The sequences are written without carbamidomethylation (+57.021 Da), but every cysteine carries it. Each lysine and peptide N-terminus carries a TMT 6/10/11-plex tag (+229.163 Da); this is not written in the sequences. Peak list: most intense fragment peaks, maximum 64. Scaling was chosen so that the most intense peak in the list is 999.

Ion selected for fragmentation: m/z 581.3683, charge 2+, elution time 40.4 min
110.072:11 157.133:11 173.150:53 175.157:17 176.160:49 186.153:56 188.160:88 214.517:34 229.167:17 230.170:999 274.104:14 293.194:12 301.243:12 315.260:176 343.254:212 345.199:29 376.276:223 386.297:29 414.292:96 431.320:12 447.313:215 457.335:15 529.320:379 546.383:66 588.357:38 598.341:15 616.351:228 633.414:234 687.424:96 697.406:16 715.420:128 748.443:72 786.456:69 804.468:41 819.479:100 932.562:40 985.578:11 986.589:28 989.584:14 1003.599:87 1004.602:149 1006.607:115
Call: LADSVAK
Match confidence: low
Could also be: IADSVAK, low
I/L variants: identical fragment masses.
Peaks accounted for, taking the likeliest candidate:
110.072 11 ?
157.133 11 ?
173.150 53 ?
175.157 17 ?
176.160 49 ?
186.153 56 ?
188.160 88 ?
214.517 34 ?
229.167 17 ?
230.170 999 cleaved tag
274.104 14 internal ADS
293.194 12 ?
301.243 12 ?
315.260 176 a1
343.254 212 b1
345.199 29 ?
376.276 223 y1
386.297 29 a2
414.292 96 b2
431.320 12 ?
447.313 215 y2
457.335 15 ?
529.320 379 b3
546.383 66 y3
588.357 38 a4
598.341 15 b4-H2O
616.351 228 b4
633.414 234 y4
687.424 96 a5
697.406 16 b5-H2O
715.420 128 b5
748.443 72 y5
786.456 69 b6
804.468 41 ?
819.479 100 y6
932.562 40 ?
985.578 11 ?
986.589 28 ?
989.584 14 ?
1003.599 87 ?
1004.602 149 ?
1006.607 115 ?

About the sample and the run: Source organism: Mus musculus. The protease here was trypsin. The peptides were measured on Q Exactive HF.